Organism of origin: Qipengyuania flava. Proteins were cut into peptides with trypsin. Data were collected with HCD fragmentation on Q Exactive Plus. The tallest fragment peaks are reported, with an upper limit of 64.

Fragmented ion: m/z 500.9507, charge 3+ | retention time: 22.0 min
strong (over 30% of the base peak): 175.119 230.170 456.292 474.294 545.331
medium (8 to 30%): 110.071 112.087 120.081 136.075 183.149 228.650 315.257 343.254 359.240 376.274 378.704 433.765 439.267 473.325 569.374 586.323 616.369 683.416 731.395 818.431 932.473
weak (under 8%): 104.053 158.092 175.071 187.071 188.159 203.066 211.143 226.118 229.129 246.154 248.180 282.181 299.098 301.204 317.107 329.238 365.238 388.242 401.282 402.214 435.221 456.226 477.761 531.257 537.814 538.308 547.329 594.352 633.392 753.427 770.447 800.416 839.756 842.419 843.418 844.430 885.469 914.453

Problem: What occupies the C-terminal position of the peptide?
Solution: The residue is arginine (R).

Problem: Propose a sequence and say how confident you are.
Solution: (tmt)-IMAAN(deam)SNLPLAR
Certainty: 99%

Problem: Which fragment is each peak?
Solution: 175.119 (y(1)), 246.154 (y(2)), 359.240 (y(3)), 456.292 (y(4)), 228.650 (y(4)++), 569.374 (y(5)), 683.416 (y(6)), 770.447 (y(7)), 343.254 (b(1)), 474.294 (b(2)), 545.331 (b(3)), 616.369 (b(4)), 731.395 (b(5)), 818.431 (b(6)), 932.473 (b(7)), 158.092 (y(1)-NH3), 229.129 (y(2)-NH3), 439.267 (y(4)-NH3), 753.427 (y(7)-NH3), 800.416 (b(6)-H2O), 914.453 (b(7)-H2O), 315.257 (a(1)), 175.071 (int(N(deam)S-CO)), 183.149 (int(LP-CO)), 187.071 (int(AN(deam))), 203.066 (int(N(deam)S)), 211.143 (int(LP)), 282.181 (int(PLA)), 299.098 (int(N(deam)SN-H2O)), 317.107 (int(N(deam)SN)), 104.053 (immonium M), 112.087 (immonium R-NH3), 230.170 (tag ion)

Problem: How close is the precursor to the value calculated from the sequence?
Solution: The theoretical value, m/z 500.9517, yields a relative error of -2.0 ppm.

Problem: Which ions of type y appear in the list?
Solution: y1, y2, y3, y4, y5, y6 and y7.

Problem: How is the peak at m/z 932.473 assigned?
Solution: Peak m/z 932.473 -> b(7): the first 7 residues (IMAANSN), charge 1+.

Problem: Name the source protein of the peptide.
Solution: Ribose-phosphate pyrophosphokinase (prs, A0A222ERM1), residues 3 to 14.